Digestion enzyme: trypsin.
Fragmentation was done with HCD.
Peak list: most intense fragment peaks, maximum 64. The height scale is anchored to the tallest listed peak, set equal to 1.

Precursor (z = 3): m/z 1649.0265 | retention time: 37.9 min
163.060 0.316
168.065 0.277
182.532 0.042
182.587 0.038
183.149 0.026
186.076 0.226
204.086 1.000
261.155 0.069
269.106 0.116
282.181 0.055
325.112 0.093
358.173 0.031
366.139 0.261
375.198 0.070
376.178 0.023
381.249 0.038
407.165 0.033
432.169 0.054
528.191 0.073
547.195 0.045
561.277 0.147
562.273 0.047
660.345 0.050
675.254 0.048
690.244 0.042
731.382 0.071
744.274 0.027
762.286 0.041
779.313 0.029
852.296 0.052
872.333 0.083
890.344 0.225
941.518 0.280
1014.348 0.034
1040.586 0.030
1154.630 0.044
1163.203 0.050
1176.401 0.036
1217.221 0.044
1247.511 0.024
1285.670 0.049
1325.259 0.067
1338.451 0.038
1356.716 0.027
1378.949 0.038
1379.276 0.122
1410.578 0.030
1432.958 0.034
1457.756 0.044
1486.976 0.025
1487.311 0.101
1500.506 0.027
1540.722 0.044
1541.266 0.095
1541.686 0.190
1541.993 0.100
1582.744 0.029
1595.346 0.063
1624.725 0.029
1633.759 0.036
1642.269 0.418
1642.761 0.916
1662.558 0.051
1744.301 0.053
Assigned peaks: HexNAc-2H2O (168.065), HexNAc-H2O (186.076), HexNAc (204.086), y3 (261.155), b2 (269.106), internal PIA (282.181), y4-17 (358.173), HexHexNAc (366.139), y4 (375.198), internal VPIA (381.249), b3 (432.169), Hex2HexNAc (528.191), b4 (547.195), y5 (561.277), y6 (660.345), b5 (675.254), y7 (731.382), b6-18 (744.274), b6 (762.286), b7-18 (872.333), b7 (890.344), y9 (941.518), y10 (1040.586), y11 (1154.630), b10 (1247.511), y12 (1285.670), y13 (1356.716), b11 (1410.578), y14 (1457.756), Y0(2+) (1540.722), Y1(2+) (1642.269), Y1(2+) 13C (1642.761)
Likeliest peptide: MHYDQSQPPYYNVTAMNVPIAVWNGGK carrying about 1865 Da of N-glycan of unsettled composition
P(correct): 90%
Could also be: none found
Measured neutral mass: 4944.058 Da